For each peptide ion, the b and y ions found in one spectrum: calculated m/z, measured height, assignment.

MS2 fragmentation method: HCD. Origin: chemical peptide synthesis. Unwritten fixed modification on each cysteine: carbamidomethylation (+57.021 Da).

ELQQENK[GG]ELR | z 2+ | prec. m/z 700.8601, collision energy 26
175.119 27 = y1
243.134 11 = b2
288.203 32 = y2
371.193 22 = b3
417.246 30 = y3
499.251 8 = b4
515.767 12 = y7(2+)
579.797 64 = y8(2+)
628.294 12 = b5
636.339 17 = y9(2+)
659.383 21 = y4
742.337 3 = b6
773.426 58 = y5
902.469 67 = y6
984.474 7 = b7
1030.528 100 = y7
1113.517 8 = b8
1158.586 27 = y8
1226.601 8 = b9

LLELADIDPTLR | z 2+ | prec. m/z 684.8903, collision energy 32
175.119 8 = y1
227.175 51 = b2
288.203 2 = y2
356.218 42 = b3
469.302 7 = b4
486.303 100 = y4
540.339 2 = b5
601.330 22 = y5
655.366 4 = b6
714.414 24 = y6
829.441 48 = y7
900.479 68 = y8
1013.563 39 = y9
1142.605 39 = y10
1255.689 3 = y11

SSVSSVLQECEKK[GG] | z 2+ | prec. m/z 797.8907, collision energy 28
175.071 8 = b2
261.156 20 = y1
274.140 14 = b3
361.172 18 = b4
389.251 18 = y2
448.204 6 = b5
518.293 7 = y3
524.758 4 = y7(2+)
547.272 10 = b6
617.808 8 = y9(2+)
660.356 8 = b7
661.324 20 = y10(2+)
678.324 25 = y4
710.859 10 = y11(2+)
754.375 5 = y12(2+)
807.367 36 = y5
935.425 55 = y6
1048.509 100 = y7
1147.578 23 = y8
1234.610 25 = y9
1321.642 33 = y10
1334.626 4 = b12

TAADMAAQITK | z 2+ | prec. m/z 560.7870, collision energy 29
147.113 6 = y1
173.092 72 = b2
244.129 12 = b3
248.160 9 = y2
359.156 13 = b4
361.245 7 = y3
381.713 2 = y7(2+)
489.303 8 = y4
490.197 3 = b5
560.340 37 = y5
631.377 41 = y6
632.271 1 = b7
760.329 1 = b8
762.418 31 = y7
877.445 53 = y8
948.482 100 = y9
1019.519 8 = y10

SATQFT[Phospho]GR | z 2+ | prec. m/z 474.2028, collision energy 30
159.076 100 = b2
175.119 71 = y1
232.140 52 = y2
260.124 24 = b3
344.644 11 = y5(2+)
395.168 34 = y6(2+)
413.154 12 = y3
560.223 71 = y4
789.329 72 = y6

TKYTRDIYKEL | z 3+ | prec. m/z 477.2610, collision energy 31
132.102 18 = y1
230.150 15 = b2
261.145 7 = y2
383.198 3 = b6(2+)
389.239 6 = y3
393.213 4 = b3
519.285 10 = y8(2+)
521.272 9 = b8(2+)
552.303 4 = y4
585.319 8 = b9(2+)
600.817 100 = y9(2+)
649.841 10 = b10(2+)
664.864 13 = y10(2+)
878.473 4 = b7
1041.536 5 = b8

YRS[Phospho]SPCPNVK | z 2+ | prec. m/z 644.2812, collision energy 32
147.113 75 = y1
246.181 41 = y2
320.172 27 = b2
457.277 85 = y4
487.170 25 = b3
521.694 29 = b8(2+)
571.228 14 = b9(2+)
714.360 28 = y6
801.392 27 = y7
831.286 100 = b6
1042.381 72 = b8
1141.450 30 = b9

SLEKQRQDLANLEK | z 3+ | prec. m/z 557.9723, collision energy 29
147.113 16 = y1
201.123 18 = b2
276.155 5 = y2
330.166 4 = b3
371.714 2 = b6(2+)
389.239 2 = y3
435.743 3 = b7(2+)
493.257 14 = b8(2+)
503.282 3 = y4
543.799 4 = y9(2+)
549.799 4 = b9(2+)
574.320 4 = y5
585.317 6 = b10(2+)
586.320 1 = b5
607.828 19 = y10(2+)
642.339 26 = b11(2+)
671.875 35 = y11(2+)
687.404 9 = y6
698.881 15 = b12(2+)
736.397 100 = y12(2+)
763.402 21 = b13(2+)
792.939 3 = y13(2+)
802.430 3 = y7
930.489 1 = y8